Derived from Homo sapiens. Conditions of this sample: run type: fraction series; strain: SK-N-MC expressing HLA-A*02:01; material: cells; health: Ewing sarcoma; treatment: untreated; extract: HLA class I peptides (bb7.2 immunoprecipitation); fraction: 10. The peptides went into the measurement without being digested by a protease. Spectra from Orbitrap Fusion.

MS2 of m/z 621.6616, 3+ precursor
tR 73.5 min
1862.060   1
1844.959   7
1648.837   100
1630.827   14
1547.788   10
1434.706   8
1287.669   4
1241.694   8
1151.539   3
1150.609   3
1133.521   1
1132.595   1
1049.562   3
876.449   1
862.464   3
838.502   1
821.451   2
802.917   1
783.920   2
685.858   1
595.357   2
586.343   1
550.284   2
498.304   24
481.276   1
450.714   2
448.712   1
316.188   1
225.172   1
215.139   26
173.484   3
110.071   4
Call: RLIDPPELDTHM[+15.9949]LTPV
ID confidence: 0.99
Next best: nothing close
Calculated mass: 1861.9608 Da
Matched intensity: 84%
Source protein: Proton-coupled zinc antiporter SLC30A5 (SLC30A5, Q8TAD4)
Protein positions: 510-525
Neutral mass: 1861.963 Da
Residues whose order the peaks leave open: R1-D4, P6-E7, L8-D9, P15-V16
Marked peaks: 215.139 -> y_2, 316.188 -> y_3, 498.304 -> b_4, 595.357 -> b_5, 821.451 -> b_7, 1049.562 -> b_9, 1150.609 -> b_10, 1287.669 -> b_11, 1434.706 -> b_12, 1547.788 -> b_13, 1648.837 -> b_14, 481.276 -> b_4-NH3, 1132.595 -> b_10-H2O, 1630.827 -> b_14-H2O, 110.071 -> imm H